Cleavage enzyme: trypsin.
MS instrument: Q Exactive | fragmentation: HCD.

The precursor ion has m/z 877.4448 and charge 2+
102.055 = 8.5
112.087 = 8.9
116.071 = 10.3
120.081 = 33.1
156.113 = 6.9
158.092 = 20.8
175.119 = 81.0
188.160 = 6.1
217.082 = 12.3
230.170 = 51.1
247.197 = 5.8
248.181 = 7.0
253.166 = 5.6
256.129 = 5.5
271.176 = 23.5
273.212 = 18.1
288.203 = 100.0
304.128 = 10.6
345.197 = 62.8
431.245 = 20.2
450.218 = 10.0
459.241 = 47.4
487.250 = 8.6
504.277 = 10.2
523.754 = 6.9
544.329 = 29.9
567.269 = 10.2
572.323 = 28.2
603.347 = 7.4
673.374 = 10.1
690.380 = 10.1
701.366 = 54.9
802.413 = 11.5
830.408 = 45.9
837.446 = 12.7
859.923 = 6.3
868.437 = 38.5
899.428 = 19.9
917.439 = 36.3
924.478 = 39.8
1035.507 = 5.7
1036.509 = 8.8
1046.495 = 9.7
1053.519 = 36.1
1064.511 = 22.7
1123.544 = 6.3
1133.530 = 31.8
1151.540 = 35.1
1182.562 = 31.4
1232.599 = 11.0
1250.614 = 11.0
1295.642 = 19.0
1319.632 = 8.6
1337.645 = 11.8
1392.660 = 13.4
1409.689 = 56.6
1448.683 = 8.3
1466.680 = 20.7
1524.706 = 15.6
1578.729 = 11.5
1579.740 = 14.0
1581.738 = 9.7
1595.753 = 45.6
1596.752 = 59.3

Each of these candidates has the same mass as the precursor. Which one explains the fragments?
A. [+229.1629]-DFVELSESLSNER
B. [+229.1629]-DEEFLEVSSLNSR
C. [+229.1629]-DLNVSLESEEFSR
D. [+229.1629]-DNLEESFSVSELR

D - [+229.1629]-DNLEESFSVSELR. b and y ions matched: 4 for A, 4 for B, 6 for C and 22 for D.

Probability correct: 0.99
Peak labels: y2 = 288.20, y1 = 175.12, b1 = 345.20, y12 = 1409.69, b4 = 701.37, whole tag = 230.17, b2 = 459.24, b5 = 830.41, y8 = 924.48, parent-H2O++ = 868.44, b6 = 917.44, y9 = 1053.52, b8 = 1151.54, imm(F) = 120.08, b8-H2O = 1133.53, y10 = 1182.56, a3 = 544.33, b3 = 572.32, y2-NH3 = 271.18, b7 = 1064.51, y1-NH3 = 158.09, b11 = 1466.68, a2 = 431.25, b6-H2O = 899.43, y11 = 1295.64, y12-NH3 = 1392.66, y7 = 837.45, internal ES = 217.08, b10 = 1337.65, a5 = 802.41, b9-H2O = 1232.60, b9 = 1250.61, y4 = 504.28, y6 = 690.38, a4 = 673.37, b7-H2O = 1046.50, imm(R-NH3) = 112.09, a7 = 1036.51, y4-NH3 = 487.25, b10-H2O = 1319.63, imm(E) = 102.06, b11-H2O = 1448.68, y5 = 603.35, a8 = 1123.54, y9-H2O = 1035.51